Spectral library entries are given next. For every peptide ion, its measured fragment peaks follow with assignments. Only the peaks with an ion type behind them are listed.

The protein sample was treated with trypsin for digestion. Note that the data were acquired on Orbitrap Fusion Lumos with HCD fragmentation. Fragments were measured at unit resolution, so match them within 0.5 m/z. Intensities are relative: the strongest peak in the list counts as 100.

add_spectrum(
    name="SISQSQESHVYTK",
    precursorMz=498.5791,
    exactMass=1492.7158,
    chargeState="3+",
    m_z=[147.17, 173.20, 201.17, 248.20, 411.27, 510.32, 539.90, 603.89, 638.61, 647.55, 734.47, 863.50, 991.51, 1078.57, 1079.57],
    ab=[6, 100, 18, 9, 8, 5, 12, 4, 10, 51, 6, 7, 4, 21, 15],
    ann=["y_1", "a_2", "b_2", "y_2", "y_3", "y_4", "y_9(2+)", "y_10(2+)", "y_11-18(2+)", "y_11(2+)", "y_6", "y_7", "y_8", "y_9", "y_9 M+1"]
)
Estimated confidence: very high, 99%

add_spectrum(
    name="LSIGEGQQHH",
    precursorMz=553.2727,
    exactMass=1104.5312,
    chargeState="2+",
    m_z=[156.13, 173.20, 201.20, 296.27, 396.99, 453.49, 497.06, 544.09, 606.35, 735.38, 792.37, 793.41, 905.45, 906.45, 932.37, 992.50],
    ab=[9, 21, 23, 13, 24, 58, 29, 100, 27, 12, 83, 31, 23, 13, 10, 10],
    ann=["y_1", "a_2", "b_2", "b_3-18", "y_7(2+)", "y_8(2+)", "y_9(2+)", "p-18(2+)", "y_5", "y_6", "y_7", "y_7 M+1", "y_8", "y_8 M+1", "b_9-18", "y_9"]
)
Estimated confidence: very high, 99%

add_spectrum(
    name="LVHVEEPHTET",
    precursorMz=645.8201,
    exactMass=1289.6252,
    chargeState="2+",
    m_z=[185.16, 231.12, 350.24, 449.32, 471.41, 539.80, 584.35, 586.49, 589.52, 636.74, 707.41, 842.39, 941.51],
    ab=[53, 23, 98, 23, 47, 100, 56, 34, 29, 23, 32, 31, 44],
    ann=["a_2", "y_2-18", "b_3 or y_3", "b_4", "y_8(2+) or b_8(2+)", "y_9(2+)", "y_5", "b_10(2+)", "y_10(2+)", "p-18(2+)", "b_6", "y_7", "y_8 or b_8"]
)
Estimated confidence: very high, 99%